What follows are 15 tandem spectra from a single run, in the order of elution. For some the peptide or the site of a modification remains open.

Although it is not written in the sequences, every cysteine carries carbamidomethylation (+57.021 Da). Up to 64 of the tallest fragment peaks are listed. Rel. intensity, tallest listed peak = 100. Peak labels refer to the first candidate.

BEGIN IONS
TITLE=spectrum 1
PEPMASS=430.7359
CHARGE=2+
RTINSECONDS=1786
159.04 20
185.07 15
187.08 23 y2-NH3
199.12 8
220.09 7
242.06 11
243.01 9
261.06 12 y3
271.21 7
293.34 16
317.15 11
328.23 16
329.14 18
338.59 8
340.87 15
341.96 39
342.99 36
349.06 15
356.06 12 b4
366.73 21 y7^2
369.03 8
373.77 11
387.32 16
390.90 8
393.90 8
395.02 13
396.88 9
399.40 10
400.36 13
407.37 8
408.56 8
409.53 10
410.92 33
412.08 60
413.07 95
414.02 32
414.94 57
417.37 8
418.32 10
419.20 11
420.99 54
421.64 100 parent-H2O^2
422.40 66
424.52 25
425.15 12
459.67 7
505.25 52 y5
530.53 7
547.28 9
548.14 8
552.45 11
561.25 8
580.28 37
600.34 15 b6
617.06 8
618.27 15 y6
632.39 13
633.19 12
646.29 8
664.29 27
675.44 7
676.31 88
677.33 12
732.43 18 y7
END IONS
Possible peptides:
1) GANIMLGGK (fair)

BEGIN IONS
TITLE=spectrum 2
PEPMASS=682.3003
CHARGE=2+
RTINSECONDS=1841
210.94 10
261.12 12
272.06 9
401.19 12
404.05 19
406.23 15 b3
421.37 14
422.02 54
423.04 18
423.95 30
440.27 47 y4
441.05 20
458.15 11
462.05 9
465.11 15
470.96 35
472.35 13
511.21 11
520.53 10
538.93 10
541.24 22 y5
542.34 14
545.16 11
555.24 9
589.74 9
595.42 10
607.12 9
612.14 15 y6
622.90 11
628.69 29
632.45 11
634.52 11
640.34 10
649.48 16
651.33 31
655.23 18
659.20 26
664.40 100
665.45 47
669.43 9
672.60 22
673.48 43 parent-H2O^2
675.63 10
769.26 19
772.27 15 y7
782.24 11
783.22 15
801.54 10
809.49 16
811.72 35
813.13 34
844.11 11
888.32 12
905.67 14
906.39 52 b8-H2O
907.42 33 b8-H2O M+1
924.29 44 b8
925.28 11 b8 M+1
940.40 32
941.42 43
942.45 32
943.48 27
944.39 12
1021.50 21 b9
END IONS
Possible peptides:
1) EFEEGCATPPAR (good)
Precursor mass error: -1.0 ppm

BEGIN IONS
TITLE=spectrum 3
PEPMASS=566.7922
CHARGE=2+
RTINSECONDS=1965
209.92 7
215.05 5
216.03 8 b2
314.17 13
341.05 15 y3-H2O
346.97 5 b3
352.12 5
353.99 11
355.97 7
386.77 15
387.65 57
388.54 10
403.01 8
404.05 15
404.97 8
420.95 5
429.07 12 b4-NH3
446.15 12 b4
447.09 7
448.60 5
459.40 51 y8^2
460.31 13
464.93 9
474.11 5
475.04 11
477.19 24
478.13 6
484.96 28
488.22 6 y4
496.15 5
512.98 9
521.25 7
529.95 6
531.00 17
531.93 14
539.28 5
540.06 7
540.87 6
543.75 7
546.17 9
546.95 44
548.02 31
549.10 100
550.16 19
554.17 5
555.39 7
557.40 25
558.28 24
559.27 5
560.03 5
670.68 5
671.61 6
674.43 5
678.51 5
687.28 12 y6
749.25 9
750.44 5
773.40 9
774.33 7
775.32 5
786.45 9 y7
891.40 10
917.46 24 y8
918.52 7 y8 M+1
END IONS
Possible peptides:
1) SQMVQAELAR (fair)

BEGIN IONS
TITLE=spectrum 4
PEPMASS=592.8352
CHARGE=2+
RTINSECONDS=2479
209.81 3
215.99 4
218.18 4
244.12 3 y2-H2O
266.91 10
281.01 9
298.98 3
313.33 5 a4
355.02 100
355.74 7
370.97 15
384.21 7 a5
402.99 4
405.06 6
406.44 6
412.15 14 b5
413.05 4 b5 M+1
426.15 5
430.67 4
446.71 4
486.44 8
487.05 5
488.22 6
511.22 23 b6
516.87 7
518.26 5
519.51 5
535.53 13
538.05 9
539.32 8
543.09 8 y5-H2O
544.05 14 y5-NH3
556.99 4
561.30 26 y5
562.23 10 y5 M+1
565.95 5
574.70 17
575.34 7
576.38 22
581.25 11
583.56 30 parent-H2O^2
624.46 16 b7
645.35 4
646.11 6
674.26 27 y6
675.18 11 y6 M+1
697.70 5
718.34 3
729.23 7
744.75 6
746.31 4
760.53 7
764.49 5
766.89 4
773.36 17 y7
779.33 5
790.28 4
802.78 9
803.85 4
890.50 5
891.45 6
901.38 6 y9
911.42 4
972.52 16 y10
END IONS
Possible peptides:
1) LVAGAVLPDSSR (good)
Precursor mass error: -0.2 ppm

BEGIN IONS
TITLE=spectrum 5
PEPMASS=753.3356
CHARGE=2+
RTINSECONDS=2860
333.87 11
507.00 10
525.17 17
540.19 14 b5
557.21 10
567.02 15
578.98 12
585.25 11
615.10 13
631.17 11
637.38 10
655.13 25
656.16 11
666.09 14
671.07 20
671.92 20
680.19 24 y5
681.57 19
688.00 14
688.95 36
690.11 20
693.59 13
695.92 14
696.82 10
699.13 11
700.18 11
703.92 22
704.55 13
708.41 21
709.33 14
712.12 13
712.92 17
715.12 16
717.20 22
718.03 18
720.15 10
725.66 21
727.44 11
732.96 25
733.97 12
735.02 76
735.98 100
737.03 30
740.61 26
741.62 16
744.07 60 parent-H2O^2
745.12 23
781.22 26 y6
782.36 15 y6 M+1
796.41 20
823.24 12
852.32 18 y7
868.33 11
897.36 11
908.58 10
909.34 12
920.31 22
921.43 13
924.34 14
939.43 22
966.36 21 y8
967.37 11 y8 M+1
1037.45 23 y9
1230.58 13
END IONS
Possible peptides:
1) YTGFANATFDQDR (good)
Precursor mass error: -1.1 ppm

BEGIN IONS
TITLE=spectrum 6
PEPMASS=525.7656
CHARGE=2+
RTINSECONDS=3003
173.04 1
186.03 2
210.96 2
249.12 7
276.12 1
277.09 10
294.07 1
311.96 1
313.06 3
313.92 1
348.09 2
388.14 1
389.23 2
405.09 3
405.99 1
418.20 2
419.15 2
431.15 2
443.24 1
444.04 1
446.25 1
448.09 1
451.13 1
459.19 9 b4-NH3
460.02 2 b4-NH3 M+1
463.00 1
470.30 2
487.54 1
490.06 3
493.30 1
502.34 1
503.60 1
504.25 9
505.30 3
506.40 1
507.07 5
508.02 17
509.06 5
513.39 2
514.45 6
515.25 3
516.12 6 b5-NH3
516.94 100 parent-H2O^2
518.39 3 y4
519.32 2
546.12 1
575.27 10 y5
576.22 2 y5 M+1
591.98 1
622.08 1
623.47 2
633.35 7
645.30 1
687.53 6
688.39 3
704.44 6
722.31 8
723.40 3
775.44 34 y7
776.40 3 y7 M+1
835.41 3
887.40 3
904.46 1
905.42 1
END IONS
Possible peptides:
1) QM[Oxidation]SLGELTR (good)
Precursor mass error: -0.9 ppm

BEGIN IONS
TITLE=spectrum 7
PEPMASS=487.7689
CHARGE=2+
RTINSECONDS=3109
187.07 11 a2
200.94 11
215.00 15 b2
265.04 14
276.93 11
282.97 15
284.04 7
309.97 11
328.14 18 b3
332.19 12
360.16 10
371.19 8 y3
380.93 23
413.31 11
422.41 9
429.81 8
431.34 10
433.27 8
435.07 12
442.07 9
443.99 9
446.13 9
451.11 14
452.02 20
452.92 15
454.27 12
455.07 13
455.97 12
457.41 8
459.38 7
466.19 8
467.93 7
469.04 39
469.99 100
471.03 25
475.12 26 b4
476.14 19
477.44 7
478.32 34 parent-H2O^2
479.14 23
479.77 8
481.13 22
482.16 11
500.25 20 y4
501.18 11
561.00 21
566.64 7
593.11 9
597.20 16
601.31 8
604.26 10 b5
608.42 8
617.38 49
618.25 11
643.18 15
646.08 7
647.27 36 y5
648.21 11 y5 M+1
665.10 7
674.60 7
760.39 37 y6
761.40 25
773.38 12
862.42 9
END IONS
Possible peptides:
1) DVLFEPVR (fair)

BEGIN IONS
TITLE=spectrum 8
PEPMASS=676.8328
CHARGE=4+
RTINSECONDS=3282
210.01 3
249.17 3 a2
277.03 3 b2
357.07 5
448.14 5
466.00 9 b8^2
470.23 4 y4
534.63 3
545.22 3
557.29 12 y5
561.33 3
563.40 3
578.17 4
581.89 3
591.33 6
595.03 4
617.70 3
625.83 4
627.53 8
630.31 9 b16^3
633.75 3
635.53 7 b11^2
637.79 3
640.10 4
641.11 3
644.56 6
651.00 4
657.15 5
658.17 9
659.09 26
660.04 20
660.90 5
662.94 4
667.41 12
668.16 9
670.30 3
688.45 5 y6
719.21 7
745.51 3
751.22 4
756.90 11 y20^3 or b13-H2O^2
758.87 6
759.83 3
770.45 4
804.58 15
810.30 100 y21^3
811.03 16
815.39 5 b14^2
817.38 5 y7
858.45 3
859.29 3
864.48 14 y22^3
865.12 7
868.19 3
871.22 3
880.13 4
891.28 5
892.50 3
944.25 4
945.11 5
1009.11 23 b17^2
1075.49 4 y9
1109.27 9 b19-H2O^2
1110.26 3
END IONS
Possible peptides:
1) LYCISGHVNKPCTVEEEMSIPLK (firm)
Precursor mass error: -1.8 ppm

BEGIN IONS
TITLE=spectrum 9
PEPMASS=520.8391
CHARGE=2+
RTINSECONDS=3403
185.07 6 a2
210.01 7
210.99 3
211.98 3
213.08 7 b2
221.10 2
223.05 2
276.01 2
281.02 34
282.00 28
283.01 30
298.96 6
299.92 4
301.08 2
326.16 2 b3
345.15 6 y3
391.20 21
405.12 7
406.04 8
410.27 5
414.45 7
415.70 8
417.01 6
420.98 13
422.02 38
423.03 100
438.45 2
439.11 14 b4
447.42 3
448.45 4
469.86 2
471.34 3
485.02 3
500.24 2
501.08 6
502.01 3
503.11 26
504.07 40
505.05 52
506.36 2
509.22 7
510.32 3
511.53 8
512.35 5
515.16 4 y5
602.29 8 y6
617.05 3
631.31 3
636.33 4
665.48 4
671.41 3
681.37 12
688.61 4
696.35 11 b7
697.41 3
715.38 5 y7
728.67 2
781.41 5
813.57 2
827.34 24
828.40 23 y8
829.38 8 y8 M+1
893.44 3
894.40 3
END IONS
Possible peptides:
1) LVLLSGIPTK (fair)

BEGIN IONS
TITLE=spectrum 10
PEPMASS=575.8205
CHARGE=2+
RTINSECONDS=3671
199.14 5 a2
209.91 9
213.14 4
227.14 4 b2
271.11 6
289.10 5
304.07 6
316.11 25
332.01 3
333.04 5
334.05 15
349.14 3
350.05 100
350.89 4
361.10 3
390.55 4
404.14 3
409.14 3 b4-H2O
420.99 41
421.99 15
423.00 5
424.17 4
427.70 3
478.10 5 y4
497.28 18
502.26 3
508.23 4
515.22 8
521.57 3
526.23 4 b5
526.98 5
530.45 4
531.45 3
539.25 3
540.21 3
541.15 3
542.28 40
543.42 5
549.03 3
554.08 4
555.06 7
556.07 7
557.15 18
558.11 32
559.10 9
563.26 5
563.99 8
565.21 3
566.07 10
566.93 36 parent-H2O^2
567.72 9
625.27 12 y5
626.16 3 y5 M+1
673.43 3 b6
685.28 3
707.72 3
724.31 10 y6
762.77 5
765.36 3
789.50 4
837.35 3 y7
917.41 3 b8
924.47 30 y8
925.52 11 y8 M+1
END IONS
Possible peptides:
1) LLSLVFDESK (fair)

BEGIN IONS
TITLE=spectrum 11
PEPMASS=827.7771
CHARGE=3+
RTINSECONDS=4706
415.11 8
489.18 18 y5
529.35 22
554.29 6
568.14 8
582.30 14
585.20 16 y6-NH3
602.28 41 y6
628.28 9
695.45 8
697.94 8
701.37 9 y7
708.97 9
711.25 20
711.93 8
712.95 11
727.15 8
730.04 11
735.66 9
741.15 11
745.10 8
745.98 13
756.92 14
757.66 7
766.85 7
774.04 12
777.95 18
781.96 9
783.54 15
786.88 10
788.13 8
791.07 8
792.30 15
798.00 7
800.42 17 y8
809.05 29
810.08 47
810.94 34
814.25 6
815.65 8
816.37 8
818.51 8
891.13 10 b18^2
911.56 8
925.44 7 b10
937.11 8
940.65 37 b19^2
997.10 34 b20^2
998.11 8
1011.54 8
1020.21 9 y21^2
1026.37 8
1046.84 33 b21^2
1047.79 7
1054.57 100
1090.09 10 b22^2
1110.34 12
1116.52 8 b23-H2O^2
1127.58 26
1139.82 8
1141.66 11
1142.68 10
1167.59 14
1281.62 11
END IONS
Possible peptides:
1) LTVEPAAGGEQTVIEADVVLVSAGR (good)
Precursor mass error: -1.1 ppm

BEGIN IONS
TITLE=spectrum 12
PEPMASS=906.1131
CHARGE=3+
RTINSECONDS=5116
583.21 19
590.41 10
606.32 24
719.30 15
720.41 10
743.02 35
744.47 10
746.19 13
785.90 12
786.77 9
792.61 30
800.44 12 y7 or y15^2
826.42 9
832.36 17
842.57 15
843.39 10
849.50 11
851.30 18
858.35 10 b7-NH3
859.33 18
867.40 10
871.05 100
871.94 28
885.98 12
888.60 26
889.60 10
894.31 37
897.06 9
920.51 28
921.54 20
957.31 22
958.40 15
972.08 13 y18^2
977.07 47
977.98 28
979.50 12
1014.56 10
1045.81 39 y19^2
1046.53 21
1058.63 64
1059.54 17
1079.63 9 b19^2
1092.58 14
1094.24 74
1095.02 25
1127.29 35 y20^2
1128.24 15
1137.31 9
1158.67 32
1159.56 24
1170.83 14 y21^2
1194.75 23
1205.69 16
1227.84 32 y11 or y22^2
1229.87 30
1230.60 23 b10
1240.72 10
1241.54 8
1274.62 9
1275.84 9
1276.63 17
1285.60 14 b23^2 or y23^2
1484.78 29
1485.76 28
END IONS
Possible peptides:
1) FDNSYFTELLSGDKEGLLQLPSDK (fair)

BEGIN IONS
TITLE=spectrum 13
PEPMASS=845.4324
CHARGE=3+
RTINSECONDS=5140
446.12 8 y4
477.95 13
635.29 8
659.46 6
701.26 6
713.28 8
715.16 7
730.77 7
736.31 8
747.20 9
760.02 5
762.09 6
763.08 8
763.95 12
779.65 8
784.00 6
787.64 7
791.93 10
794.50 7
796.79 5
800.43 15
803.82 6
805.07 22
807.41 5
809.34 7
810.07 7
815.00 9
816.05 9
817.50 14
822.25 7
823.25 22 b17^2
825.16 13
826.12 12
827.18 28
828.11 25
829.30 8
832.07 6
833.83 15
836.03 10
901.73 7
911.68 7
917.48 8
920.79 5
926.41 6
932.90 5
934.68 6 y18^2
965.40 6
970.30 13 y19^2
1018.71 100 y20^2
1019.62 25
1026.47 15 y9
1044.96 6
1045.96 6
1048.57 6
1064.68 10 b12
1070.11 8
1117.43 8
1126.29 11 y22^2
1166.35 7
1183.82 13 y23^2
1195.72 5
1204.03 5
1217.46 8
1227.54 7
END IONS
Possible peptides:
1) APDNTPAGGGLLFVVVHEAQDLEGK (good)
Precursor mass error: -2.3 ppm

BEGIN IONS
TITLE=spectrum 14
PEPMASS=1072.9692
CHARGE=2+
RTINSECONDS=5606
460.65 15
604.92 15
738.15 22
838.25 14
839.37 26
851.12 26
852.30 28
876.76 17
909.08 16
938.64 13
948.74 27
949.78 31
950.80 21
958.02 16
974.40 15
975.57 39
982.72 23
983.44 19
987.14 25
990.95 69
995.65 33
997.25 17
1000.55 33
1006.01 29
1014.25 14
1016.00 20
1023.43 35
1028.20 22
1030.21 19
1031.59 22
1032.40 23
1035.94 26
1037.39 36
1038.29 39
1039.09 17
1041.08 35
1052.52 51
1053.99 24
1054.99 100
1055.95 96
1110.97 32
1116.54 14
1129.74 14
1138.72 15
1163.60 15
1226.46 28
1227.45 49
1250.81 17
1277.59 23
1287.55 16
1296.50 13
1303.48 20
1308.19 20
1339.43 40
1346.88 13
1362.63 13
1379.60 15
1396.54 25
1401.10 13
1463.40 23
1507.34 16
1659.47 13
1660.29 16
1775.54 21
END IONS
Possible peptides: not identified

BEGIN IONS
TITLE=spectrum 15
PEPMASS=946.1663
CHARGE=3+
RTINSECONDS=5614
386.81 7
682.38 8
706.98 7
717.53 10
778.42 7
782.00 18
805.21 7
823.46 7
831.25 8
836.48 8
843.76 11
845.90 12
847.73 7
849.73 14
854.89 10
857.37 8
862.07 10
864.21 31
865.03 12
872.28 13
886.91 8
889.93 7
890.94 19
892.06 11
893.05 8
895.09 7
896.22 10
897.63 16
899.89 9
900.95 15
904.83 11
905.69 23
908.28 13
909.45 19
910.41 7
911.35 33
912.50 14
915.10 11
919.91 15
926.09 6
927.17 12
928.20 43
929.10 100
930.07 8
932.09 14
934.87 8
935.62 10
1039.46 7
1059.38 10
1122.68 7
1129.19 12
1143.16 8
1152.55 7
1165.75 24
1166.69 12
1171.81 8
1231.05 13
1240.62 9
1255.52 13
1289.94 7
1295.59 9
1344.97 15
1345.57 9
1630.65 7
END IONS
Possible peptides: unassigned

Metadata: The proteins had been digested by trypsin. Fragmentation technique: CID. Fragments were measured at unit resolution, so match them within 0.5 m/z.